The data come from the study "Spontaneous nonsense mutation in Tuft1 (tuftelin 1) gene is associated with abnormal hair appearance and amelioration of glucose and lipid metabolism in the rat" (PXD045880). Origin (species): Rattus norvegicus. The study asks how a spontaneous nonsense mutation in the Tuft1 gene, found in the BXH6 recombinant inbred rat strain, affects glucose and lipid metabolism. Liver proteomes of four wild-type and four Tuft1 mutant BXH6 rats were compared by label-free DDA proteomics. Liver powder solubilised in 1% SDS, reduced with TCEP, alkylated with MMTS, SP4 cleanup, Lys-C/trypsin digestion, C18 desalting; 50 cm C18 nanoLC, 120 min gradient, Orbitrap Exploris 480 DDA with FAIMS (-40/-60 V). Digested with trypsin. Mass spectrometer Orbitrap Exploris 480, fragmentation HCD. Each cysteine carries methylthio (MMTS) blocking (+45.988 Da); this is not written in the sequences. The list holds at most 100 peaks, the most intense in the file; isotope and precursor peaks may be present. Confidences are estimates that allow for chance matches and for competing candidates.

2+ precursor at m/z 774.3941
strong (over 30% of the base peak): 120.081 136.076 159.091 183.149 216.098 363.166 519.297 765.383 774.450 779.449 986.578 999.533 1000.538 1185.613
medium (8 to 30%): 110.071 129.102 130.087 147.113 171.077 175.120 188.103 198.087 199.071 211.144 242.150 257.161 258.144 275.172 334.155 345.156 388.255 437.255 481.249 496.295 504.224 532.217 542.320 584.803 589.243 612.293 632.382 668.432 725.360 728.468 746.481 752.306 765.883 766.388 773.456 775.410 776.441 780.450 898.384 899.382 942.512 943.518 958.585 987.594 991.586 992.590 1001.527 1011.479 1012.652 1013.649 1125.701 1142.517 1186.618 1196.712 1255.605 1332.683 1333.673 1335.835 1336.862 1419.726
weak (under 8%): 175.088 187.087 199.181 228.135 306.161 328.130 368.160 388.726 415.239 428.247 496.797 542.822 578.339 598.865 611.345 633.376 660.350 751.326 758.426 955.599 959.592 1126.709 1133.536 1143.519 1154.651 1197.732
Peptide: QSFWGYFLMLQK
Match confidence: very high, 99%
PTMs: none | Formula: C76H106N16O17S | Precursor mass error: +6.1 ppm | Share of listed intensity explained: 63% | Backbone bonds with an ion: 11 of 11 | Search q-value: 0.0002 | Organism: Rattus norvegicus | Observed mass: 1546.774 Da | Residues whose order the peaks leave open: none
Peak annotations:
imm F	120.08
y1-H2O	129.10
y1-NH3	130.09
imm Y	136.08
y1	147.11
imm W	159.09
a2	188.10
b2-H2O	198.09
b2-NH3	199.07
b2	216.10
int. LQ	242.15
y2-H2O	257.16
y2-NH3	258.14
y2	275.17
int. FW-CO	306.16
int. FW	334.16
b3-H2O	345.16
b3	363.17
int. GYF	368.16
y3	388.26
int. GYFL	481.25
y4	519.30
b4-NH3	532.22
y9-NH3++	584.80
b5-NH3	589.24
y5	632.38
b6-H2O	751.33
b6-NH3	752.31
parent-H2O++	765.38
parent-H2O++ 13C	765.88
parent-H2O++ 13C2	766.39
y6	779.45
y6 13C	780.45
b7-H2O	898.38
b7-H2O 13C	899.38
y7	942.51
y7 13C	943.52
y8	999.53
y8 13C	1000.54
b8-H2O	1011.48
b9-H2O	1142.52
b9-H2O 13C	1143.52
y9	1185.61
y9 13C	1186.62
b10-H2O	1255.61
y10	1332.68
y11	1419.73